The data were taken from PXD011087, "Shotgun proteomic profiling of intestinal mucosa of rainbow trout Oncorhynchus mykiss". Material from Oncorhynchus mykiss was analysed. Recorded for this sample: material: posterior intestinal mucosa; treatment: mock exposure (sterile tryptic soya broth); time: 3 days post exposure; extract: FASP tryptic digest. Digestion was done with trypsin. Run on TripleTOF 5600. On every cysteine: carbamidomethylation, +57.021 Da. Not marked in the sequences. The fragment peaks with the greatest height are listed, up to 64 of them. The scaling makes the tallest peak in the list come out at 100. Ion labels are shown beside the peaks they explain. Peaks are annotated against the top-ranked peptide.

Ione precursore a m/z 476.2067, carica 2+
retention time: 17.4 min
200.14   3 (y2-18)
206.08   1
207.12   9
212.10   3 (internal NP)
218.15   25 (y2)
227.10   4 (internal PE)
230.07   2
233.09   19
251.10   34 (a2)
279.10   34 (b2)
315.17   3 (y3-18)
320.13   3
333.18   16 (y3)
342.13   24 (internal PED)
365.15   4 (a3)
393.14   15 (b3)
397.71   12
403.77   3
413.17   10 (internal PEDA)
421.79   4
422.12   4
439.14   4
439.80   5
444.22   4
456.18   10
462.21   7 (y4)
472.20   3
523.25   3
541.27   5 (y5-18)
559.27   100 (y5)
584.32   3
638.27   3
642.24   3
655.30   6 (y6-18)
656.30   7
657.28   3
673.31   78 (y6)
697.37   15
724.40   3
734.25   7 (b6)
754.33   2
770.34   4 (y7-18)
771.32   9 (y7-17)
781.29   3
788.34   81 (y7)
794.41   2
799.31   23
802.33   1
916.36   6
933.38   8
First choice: YDNPEDAK
Match confidence: secure
Mods: none
Formula: C40H58N10O17
Calculated mass: 950.3981 Da
Intensity explained: 74%
Backbone bonds with an ion: 6 of 7
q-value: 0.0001
Neutral mass: 950.399 Da